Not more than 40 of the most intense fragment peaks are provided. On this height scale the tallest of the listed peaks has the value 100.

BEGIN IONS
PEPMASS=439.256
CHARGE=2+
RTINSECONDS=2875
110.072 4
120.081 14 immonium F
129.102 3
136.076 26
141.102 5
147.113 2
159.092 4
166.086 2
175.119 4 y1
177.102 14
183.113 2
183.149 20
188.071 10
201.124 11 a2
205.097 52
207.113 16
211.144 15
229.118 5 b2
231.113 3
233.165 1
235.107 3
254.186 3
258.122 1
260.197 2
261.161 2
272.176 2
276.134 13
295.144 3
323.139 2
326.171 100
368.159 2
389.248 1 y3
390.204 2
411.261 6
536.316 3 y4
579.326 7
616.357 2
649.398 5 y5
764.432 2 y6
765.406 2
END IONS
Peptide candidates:
1) LDLFTIR - 80%
2) anything else - 20%
Measured neutral mass: 876.497 Da

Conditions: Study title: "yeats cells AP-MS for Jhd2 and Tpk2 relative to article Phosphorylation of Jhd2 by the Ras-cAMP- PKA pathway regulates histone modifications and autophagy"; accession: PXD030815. The sample was prepared from Saccharomyces cerevisiae. Recorded for this sample: material: affinity-purified protein complexes from cell lysate; medium: YPD rich medium; time: grown to OD600 1.0; extract: anti-FLAG or IgG bead affinity purification, on-bead trypsin digest. Proteins were cut into peptides with trypsin. Acquired on Q Exactive HF with HCD.